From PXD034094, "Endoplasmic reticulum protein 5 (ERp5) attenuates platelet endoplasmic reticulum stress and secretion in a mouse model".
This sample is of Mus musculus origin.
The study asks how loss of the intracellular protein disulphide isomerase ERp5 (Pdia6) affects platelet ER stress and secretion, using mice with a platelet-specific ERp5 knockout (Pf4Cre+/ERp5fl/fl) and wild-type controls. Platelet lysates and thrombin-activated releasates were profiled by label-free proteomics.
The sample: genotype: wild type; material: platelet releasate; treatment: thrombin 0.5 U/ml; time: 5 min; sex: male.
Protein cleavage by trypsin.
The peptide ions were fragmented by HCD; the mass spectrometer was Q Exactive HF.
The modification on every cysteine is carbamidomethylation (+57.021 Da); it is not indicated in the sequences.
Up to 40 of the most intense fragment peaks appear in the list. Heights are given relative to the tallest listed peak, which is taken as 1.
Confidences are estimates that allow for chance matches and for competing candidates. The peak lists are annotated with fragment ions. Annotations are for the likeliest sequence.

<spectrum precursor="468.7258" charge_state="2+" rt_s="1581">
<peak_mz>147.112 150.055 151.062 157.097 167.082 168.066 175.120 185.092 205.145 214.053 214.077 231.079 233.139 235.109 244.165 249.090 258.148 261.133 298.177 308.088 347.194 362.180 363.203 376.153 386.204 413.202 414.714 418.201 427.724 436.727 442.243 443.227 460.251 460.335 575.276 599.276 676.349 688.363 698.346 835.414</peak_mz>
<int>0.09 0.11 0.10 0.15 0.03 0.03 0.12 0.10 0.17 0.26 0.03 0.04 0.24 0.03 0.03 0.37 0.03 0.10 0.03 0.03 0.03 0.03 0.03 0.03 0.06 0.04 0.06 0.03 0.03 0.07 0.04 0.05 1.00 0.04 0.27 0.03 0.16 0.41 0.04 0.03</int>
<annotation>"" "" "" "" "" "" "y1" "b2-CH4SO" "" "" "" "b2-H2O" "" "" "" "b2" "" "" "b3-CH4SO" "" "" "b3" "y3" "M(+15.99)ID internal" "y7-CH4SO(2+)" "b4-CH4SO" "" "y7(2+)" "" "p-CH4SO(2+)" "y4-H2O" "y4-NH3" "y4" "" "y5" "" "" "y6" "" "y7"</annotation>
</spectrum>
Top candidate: TM(+15.99)IDPTSR (prob. 0.99)
Modified residues: oxidation on M2 | Monoisotopic mass: 935.4382 Da | Precursor mass error: -1.3 ppm | Bond coverage: 6 of 7 | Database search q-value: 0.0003 | Protein's organism: Mus musculus | Order not shown by the fragments: T6-S7